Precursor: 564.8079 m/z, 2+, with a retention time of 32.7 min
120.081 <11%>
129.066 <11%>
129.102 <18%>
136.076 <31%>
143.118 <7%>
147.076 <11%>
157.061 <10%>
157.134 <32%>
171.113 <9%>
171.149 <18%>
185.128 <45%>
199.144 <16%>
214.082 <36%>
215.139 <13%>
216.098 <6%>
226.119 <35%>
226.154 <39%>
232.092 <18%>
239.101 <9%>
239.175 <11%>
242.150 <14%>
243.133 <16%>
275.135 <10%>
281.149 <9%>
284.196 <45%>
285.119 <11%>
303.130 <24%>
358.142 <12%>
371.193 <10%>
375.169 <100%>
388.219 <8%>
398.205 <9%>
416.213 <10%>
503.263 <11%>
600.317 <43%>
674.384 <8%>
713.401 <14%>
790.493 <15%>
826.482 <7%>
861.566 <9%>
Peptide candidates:
  SSGALLPKPQM (confidence 0.99)
Modifications: none | Monoisotopic mass: 1127.6009 Da | Mass error: +0.3 ppm | Share of listed intensity explained: 67% | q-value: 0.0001 | Protein: Cytochrome c oxidase subunit 6C (Cox6c, Q9CPQ1) | Protein's organism: Mus musculus | Precursor neutral mass: 1127.601 Da | Residues the ladder does not order: S1-G3, P9-M11
Matched peaks:
| m/z | ion |
|---|---|
| 129.066 | internal GA |
| 147.076 | a2 |
| 157.061 | b2-H2O |
| 157.134 | internal AL-CO |
| 185.128 | internal AL |
| 214.082 | b3-H2O |
| 216.098 | internal SGA |
| 226.119 | internal PQ |
| 226.154 | internal PK |
| 232.092 | b3 |
| 242.150 | internal GAL |
| 275.135 | a4 |
| 285.119 | b4-H2O |
| 303.130 | b4 |
| 358.142 | y3-NH3 |
| 375.169 | y3 |
| 388.219 | a5 |
| 398.205 | b5-H2O |
| 416.213 | b5 |
| 503.263 | y4 |
| 600.317 | y5 |
| 713.401 | y6 |
| 826.482 | y7 |

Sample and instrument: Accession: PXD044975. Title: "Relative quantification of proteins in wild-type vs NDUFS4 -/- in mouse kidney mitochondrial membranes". Sample species: Mus musculus. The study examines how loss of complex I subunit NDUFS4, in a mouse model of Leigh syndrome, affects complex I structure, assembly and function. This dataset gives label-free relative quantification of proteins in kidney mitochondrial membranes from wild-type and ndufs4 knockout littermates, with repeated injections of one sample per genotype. Kidney mitochondrial membranes (20 µg) digested with trypsin in 0.5% deoxycholate for 48 h; deoxycholate removed by ethyl acetate extraction; nano C18 reverse-phase LC, 84 min gradient; Q Exactive Plus, HCD top-10 DDA, label-free. Sample details: material: kidney mitochondrial membranes; genotype: Ndufs4 knockout (-/-); health: Leigh syndrome model; time: age 4-5 weeks. Protein digestion was performed with trypsin. Fragmentation was carried out by HCD.